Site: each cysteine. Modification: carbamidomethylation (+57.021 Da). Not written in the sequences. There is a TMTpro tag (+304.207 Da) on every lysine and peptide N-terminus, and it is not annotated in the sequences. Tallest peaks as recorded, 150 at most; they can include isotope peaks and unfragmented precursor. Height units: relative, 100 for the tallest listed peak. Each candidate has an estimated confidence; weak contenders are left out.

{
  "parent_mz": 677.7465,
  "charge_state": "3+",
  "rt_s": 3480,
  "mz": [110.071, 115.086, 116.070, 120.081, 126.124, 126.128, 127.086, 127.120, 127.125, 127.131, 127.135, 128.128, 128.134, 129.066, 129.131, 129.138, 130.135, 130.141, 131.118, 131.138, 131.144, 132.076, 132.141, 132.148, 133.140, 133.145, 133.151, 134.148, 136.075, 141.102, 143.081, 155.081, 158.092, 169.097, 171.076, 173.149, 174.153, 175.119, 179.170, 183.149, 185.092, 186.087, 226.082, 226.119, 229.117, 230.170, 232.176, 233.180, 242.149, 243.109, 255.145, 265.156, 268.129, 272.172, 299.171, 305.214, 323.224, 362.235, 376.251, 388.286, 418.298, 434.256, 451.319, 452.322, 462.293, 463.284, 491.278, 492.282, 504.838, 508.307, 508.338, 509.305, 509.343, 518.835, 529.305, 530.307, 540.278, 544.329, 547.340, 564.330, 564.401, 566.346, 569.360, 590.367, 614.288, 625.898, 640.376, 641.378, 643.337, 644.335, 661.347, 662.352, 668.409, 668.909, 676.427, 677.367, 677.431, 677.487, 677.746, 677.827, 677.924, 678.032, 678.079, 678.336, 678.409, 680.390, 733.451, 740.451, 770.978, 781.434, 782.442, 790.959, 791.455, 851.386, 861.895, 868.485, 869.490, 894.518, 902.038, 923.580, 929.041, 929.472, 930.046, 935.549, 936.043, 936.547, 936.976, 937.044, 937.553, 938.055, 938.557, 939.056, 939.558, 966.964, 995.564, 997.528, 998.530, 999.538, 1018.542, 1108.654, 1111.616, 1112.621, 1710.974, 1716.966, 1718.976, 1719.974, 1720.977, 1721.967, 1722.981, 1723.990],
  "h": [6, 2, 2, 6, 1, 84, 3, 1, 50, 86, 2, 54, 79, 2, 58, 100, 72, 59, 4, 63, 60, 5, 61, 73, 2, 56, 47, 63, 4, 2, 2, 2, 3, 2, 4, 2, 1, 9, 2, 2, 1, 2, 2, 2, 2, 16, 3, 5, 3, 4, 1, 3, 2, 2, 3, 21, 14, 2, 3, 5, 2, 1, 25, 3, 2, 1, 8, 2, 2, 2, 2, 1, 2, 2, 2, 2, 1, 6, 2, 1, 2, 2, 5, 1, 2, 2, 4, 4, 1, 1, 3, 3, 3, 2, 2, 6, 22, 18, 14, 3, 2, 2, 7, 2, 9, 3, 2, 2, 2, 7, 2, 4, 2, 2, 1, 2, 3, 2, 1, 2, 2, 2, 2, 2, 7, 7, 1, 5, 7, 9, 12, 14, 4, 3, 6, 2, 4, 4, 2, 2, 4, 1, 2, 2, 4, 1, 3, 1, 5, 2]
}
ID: AN(+0.98)KITITNDK 99%
Modified residues: deamidation on N2
Molecular formula: C71[13C]21H158N16[15N]6O27
Backbone bonds with an ion: 9 of 9
Precursor neutral mass: 2030.218 Da
Order not fixed by the main ion series: none
Fragment annotation: 126.124 reporter, 126.128 reporter, 127.120 reporter, 127.125 reporter, 127.131 reporter, 127.135 reporter, 128.128 reporter, 128.134 reporter, 129.131 reporter, 129.138 reporter, 130.135 reporter, 130.141 reporter, 131.138 reporter, 131.144 reporter, 132.141 reporter, 132.148 reporter, 133.140 reporter, 133.145 reporter, 133.151 reporter, 134.148 reporter, 305.214 whole tag, 376.251 b1, 451.319 y1, 452.322 y1+i, 462.293 b3(2+), 463.284 a2, 491.278 b2, 492.282 b2+i, 518.835 b4(2+), 566.346 y2, 569.360 b5(2+), 625.898 b6(2+), 677.746 parent(3+), 680.390 y3, 733.451 b8(2+), 770.978 y8(2+), 781.434 y4, 782.442 y4+i, 790.959 b9(2+), 791.455 b9(2+)+i, 894.518 y5, 923.580 b3, 995.564 y6, 1108.654 y7

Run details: Source organism: Homo sapiens. Proteolysis was carried out with trypsin. Setup: Orbitrap Exploris 480, HCD.